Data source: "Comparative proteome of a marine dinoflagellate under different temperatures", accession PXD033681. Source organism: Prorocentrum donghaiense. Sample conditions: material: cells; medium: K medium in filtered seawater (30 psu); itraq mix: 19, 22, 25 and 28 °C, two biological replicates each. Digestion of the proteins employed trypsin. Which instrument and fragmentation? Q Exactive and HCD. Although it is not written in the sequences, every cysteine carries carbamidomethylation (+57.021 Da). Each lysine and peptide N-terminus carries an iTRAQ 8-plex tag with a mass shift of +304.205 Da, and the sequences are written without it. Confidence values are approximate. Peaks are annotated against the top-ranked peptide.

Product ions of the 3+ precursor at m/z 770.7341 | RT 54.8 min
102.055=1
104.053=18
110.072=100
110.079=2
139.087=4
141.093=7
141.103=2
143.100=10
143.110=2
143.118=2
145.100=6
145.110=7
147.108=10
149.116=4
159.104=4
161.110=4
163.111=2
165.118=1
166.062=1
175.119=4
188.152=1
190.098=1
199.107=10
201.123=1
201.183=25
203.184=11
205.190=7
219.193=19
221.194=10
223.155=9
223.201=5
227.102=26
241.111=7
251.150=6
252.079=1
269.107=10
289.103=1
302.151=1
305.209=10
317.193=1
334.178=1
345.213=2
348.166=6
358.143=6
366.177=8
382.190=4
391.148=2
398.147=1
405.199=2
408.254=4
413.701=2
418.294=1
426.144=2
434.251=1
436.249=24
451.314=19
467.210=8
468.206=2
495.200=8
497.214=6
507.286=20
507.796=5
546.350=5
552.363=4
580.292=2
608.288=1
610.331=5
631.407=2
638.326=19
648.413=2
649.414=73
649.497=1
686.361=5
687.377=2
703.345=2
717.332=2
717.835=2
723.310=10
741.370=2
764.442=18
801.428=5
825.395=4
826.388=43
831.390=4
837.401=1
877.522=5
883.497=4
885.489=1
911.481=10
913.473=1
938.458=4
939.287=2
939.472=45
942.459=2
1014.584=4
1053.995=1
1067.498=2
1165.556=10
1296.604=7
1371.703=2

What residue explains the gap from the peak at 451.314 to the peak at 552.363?
Peak-to-peak difference 101.049; matches threonine (T), residue mass 101.048.

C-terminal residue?
The residue is lysine (K).

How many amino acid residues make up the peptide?
Residues: 15.

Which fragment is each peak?
110.072 [immonium H], 649.414 [y_3], 939.472 [b_6], 826.388 [b_5], 227.102 [internal-PE], 436.249 [b_1], 507.286 [b_2], 638.326 [b_3], 451.314 [y_1], 104.053 [immonium M], 764.442 [y_4], 199.107 [internal-PT], 305.209 [whole tag], 1165.556 [b_8], 723.310 [internal-PEMHID], 911.481 [a_6], 269.107 [internal-MH], 223.155 [internal-HI-CO], 366.177 [internal-HID], 495.200 [internal-PEMH], 1296.604 [b_9], 241.111 [internal-MH-CO], 497.214 [internal-MHID], 358.143 [internal-PEM], 251.150 [internal-HI], 877.522 [y_5], 507.796 [y_6^2], 686.361 [y_9^2], 610.331 [a_3], 552.363 [y_2], 831.390 [b_12^2], 382.190 [internal-MHI], 408.254 [a_1], 1014.584 [y_6], 1371.703 [y_9], 717.835 [b_10^2 M+1], 631.407 [y_3-H2O], 717.332 [b_10^2], 102.055 [immonium E], 302.151 [internal-MGI], 398.147 [internal-EMH]

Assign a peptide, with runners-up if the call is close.
MAMMGIPEMHIDPTK
Probability: 0.99